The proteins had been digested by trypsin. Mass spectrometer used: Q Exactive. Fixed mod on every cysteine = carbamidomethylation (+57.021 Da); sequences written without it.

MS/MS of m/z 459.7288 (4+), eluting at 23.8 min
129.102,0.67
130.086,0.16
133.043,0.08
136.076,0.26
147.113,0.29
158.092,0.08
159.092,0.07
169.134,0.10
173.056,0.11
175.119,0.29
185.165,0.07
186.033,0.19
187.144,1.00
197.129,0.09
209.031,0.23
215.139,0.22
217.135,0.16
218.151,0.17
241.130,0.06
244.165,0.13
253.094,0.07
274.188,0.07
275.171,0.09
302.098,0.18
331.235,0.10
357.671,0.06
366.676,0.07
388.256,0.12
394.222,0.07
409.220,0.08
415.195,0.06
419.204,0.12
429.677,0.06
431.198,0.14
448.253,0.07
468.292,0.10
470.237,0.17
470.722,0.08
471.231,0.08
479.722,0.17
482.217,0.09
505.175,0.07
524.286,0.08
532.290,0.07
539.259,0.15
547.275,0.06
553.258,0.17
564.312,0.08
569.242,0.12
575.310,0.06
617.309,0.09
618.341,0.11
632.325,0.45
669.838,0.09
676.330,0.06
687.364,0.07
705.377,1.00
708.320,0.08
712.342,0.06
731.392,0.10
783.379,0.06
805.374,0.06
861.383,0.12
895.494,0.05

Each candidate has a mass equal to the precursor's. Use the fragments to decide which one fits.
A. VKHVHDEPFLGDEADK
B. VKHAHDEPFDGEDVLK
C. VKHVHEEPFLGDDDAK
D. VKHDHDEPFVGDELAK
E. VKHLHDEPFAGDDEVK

Answer: D
Totals of matched b and y ions: 1 for A, 1 for B, 2 for C, 12 for D and 1 for E.

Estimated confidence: confident, 99%
Fragment annotation: 147.113 is y1 | 218.151 is y2 | 331.235 is y3 | 575.310 is y5 | 632.325 is y6 | 731.392 is y7 | 617.309 is b5 | 366.676 is b6++ | 861.383 is b7 | 431.198 is b7++ | 479.722 is b8++ | 553.258 is b9++ | 129.102 is y1-H2O | 130.086 is y1-NH3 | 357.671 is b6-H2O++ | 470.722 is b8-H2O++ | 302.098 is internal-GDE